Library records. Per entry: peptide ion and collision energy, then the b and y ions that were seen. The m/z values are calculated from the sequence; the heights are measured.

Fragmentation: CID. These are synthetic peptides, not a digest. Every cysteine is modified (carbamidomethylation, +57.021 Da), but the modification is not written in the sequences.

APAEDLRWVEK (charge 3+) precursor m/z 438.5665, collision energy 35
147.113 1 y1
169.097 2 b2
240.134 1 b3
276.155 1 y2
281.155 1 y4++
359.206 1 y5++
369.177 1 b4
375.224 1 y3
377.198 1 b7++
415.748 100 y6++
470.238 1 b8++
473.261 1 y7++
484.204 22 b5
519.772 1 b9++
537.783 2 y8++
561.303 1 y4
573.301 26 y9++
584.293 3 b10++
597.288 1 b6
621.828 12 y10++
717.404 1 y5
753.389 1 b7
830.488 1 y6
939.468 1 b8
945.515 1 y7
1038.537 1 b9

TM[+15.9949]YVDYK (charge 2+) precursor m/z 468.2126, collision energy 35
147.113 1 y1
249.090 20 b2
310.176 100 y2
344.171 1 y5++
412.154 9 b3
417.689 3 y6++
425.203 6 y3
511.222 7 b4
524.271 8 y4
626.249 86 b5
687.335 72 y5
789.312 1 b6
834.370 3 y6

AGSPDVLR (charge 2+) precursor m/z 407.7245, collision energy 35
129.066 5 b2
175.119 6 y1
216.098 46 b3
251.653 1 y4++
288.203 11 y2
300.179 91 y5++
313.151 2 b4
343.695 98 y6++
372.206 4 y7++
387.271 4 y3
428.178 1 b5
502.298 6 y4
527.246 4 b6
599.351 100 y5
640.330 4 b7
686.383 13 y6
743.405 4 y7

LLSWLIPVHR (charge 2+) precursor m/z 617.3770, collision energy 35
175.119 1 y1
227.175 4 b2
311.195 1 y5++
312.178 3 y2
314.207 5 b3
367.737 1 y6++
411.246 2 y3
460.777 7 y7++
500.287 15 b4
504.293 47 y8++
508.299 100 y4
530.321 1 b9++
560.835 7 y9++
613.371 1 b5
621.383 18 y5
726.455 20 b6
734.467 29 y6
823.508 1 b7
920.547 7 y7
922.576 1 b8
1007.578 17 y8
1059.635 6 b9
1120.663 1 y9

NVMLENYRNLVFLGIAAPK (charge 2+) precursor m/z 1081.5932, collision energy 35
315.203 4 y3
345.159 3 b3
386.240 10 y4
458.243 3 b4
458.287 3 y9++
499.324 6 y5
556.345 21 y6
567.772 5 b9++
587.286 6 b5
624.314 26 b10++
669.429 15 y7
673.848 34 b11++
701.329 3 b6
731.432 4 y13++
747.382 32 b12++
788.454 19 y14++
803.924 11 b13++
816.498 36 y8
832.435 66 b14++
864.392 6 b7
888.977 10 b15++
909.517 5 y16++
915.566 22 y9
924.495 13 b16++
960.014 6 b17++
975.037 23 y17++
1008.540 5 b18++
1020.493 17 b8
1024.572 10 y18++
1028.650 17 y10
1134.536 13 b9
1142.693 5 y11
1247.620 22 b10
1298.794 8 y12
1346.688 79 b11
1461.858 8 y13
1493.757 34 b12
1575.901 7 y14
1606.841 37 b13
1663.862 16 b14
1704.943 4 y15
1776.947 25 b15
1818.027 2 y16
1847.984 31 b16
1919.021 100 b17
1949.068 1 y17

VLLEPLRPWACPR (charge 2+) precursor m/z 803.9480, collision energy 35
272.172 4 y2
326.244 6 b3
393.689 1 y6++
411.266 1 b7++
432.202 4 y3
455.286 3 b4
471.740 3 y7++
503.239 5 y4
528.282 1 y8++
552.339 1 b5
576.808 100 y9++
588.350 1 b10++
641.330 4 y10++
665.423 1 b6
668.366 4 b11++
689.319 6 y5
697.872 4 y11++
716.892 1 b12++
754.414 5 y12++
786.372 96 y6
821.524 18 b7
918.577 1 b8
942.473 1 y7
1055.557 1 y8
1104.656 5 b9
1152.609 3 y9
1175.693 8 b10
1281.652 1 y10
1335.724 15 b11
1394.736 1 y11
1432.777 3 b12
1507.820 1 y12

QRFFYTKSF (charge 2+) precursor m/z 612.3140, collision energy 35
253.118 24 y2
285.167 4 b2
323.166 1 y5++
381.213 11 y3
396.700 1 y6++
422.211 5 b6++
432.235 2 b3
470.234 9 y7++
482.261 14 y4
486.259 21 b7++
529.775 100 b8++
548.285 14 y8++
579.304 24 b4
645.324 6 y5
742.367 37 b5
792.393 3 y6
843.415 73 b6
939.461 12 y7
971.510 57 b7
1058.542 1 b8
1095.562 1 y8

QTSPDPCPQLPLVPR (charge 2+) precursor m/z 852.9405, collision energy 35
272.172 29 y2
317.146 2 b3
371.240 6 y3
414.198 1 b4
460.290 1 y8++
484.324 2 y4
529.225 13 b5
540.305 2 y9++
581.377 100 y5
588.832 26 y10++
626.278 5 b6
646.345 1 y11++
694.461 38 y6
694.871 38 y12++
738.387 41 y13++
786.309 9 b7
788.911 4 y14++
822.520 5 y7
883.361 1 b8
919.572 56 y8
1011.420 3 b9
1079.603 3 y9
1124.504 27 b10
1176.656 75 y10
1221.557 1 b11
1291.683 2 y11
1334.641 3 b12
1388.735 22 y12
1433.709 37 b13
1475.767 4 y13
1530.762 2 b14
1576.815 1 y14

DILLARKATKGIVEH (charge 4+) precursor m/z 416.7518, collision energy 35
143.063 1 y2++
156.077 2 y1
228.134 1 y6+++
229.118 4 b2
249.140 1 y4++
277.650 1 y5++
285.119 1 y2
294.524 1 b8+++
342.202 1 b3
370.905 1 b10+++
380.228 1 y10+++
384.188 1 y3
392.222 1 y7++
403.907 4 y11+++
405.763 1 b7++
427.606 1 b12+++
427.740 1 y8++
441.282 1 b8++
441.602 17 y12+++
455.286 1 b4
479.296 100 y13+++
491.788 1 y9++
491.806 1 b9++
497.272 1 y4
503.643 1 b14+++
516.991 1 y14+++
554.293 1 y5
555.853 1 b10++
569.838 1 y10++
584.364 1 b11++
605.357 1 y11++
640.906 2 b12++
661.899 1 y12++
682.388 1 y6
682.425 1 b6
690.440 1 b13++
718.441 1 y13++
783.436 1 y7
810.520 1 b7
854.473 1 y8
881.557 1 b8
982.568 1 y9
982.604 1 b9

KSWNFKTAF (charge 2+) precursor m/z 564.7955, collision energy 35
166.086 10 y1
216.134 7 b2
237.123 15 y2
307.171 1 y5++
332.166 1 b5++
338.171 7 y3
364.192 1 y6++
396.214 3 b6++
402.214 7 b3
446.737 14 b7++
457.232 1 y7++
466.266 19 y4
482.256 100 b8++
516.257 5 b4
613.334 20 y5
663.325 31 b5
727.377 18 y6
791.420 89 b6
892.468 12 b7
913.457 30 y7
963.505 18 b8
1000.489 66 y8